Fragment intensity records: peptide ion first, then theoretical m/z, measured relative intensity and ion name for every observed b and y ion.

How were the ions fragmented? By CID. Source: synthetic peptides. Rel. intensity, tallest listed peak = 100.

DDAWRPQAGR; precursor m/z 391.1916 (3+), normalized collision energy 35
> picco 175.119 int. 2 = y1
> picco 231.061 int. 22 = b2
> picco 232.140 int. 2 = y2
> picco 264.648 int. 10 = y5++
> picco 302.098 int. 12 = b3
> picco 303.178 int. 3 = y3
> picco 322.643 int. 4 = b5++
> picco 342.699 int. 40 = y6++
> picco 371.169 int. 1 = b6++
> picco 435.738 int. 82 = y7++
> picco 470.717 int. 5 = b8++
> picco 471.257 int. 100 = y8++
> picco 488.178 int. 5 = b4
> picco 499.228 int. 1 = b9++
> picco 528.289 int. 6 = y5
> picco 644.279 int. 2 = b5

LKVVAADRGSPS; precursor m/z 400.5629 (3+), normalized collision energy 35
> picco 171.131 int. 4 = b3++
> picco 203.103 int. 14 = y2
> picco 242.186 int. 13 = b2
> picco 256.184 int. 1 = b5++
> picco 291.702 int. 2 = b6++
> picco 341.255 int. 3 = b3
> picco 345.164 int. 3 = y7++
> picco 347.156 int. 1 = y4
> picco 427.266 int. 5 = b8++
> picco 440.323 int. 1 = b4
> picco 455.777 int. 2 = b9++
> picco 479.751 int. 2 = y10++
> picco 499.293 int. 100 = b10++
> picco 511.360 int. 2 = b5
> picco 547.819 int. 5 = b11++
> picco 618.284 int. 2 = y6
> picco 689.321 int. 1 = y7

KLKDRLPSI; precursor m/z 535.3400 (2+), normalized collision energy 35
> picco 219.134 int. 8 = y2
> picco 242.186 int. 18 = b2
> picco 316.187 int. 26 = y3
> picco 370.281 int. 16 = b3
> picco 414.751 int. 36 = y7++
> picco 426.277 int. 20 = b7++
> picco 429.271 int. 10 = y4
> picco 469.793 int. 40 = b8++
> picco 471.293 int. 46 = y8++
> picco 485.308 int. 14 = b4
> picco 585.372 int. 40 = y5
> picco 641.409 int. 8 = b5
> picco 700.399 int. 58 = y6
> picco 754.493 int. 36 = b6
> picco 828.494 int. 100 = y7
> picco 851.546 int. 8 = b7
> picco 938.578 int. 10 = b8
> picco 941.578 int. 56 = y8

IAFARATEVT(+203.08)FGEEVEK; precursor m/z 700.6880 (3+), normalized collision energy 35
> picco 276.155 int. 1 = y2
> picco 315.690 int. 2 = b6++
> picco 375.224 int. 3 = y3
> picco 419.203 int. 7 = y7++
> picco 430.735 int. 2 = b8++
> picco 480.269 int. 6 = b9++
> picco 504.266 int. 5 = y4
> picco 559.335 int. 2 = b5
> picco 571.267 int. 1 = y8++
> picco 620.801 int. 4 = y9++
> picco 630.372 int. 4 = b6
> picco 632.333 int. 14 = b10++
> picco 633.309 int. 100 = y5
> picco 685.322 int. 7 = y10++
> picco 690.330 int. 47 = y6
> picco 731.420 int. 3 = b7
> picco 734.378 int. 2 = b12++
> picco 735.846 int. 1 = y11++
> picco 771.365 int. 4 = y12++
> picco 798.899 int. 2 = b13++
> picco 837.399 int. 36 = y7
> picco 849.415 int. 4 = y13++
> picco 860.462 int. 7 = b8
> picco 863.420 int. 2 = b14++
> picco 884.934 int. 7 = y14++
> picco 912.954 int. 4 = b15++
> picco 958.468 int. 83 = y15++
> picco 959.531 int. 46 = b9
> picco 977.476 int. 10 = b16++
> picco 993.986 int. 7 = y16++
> picco 1263.658 int. 3 = b10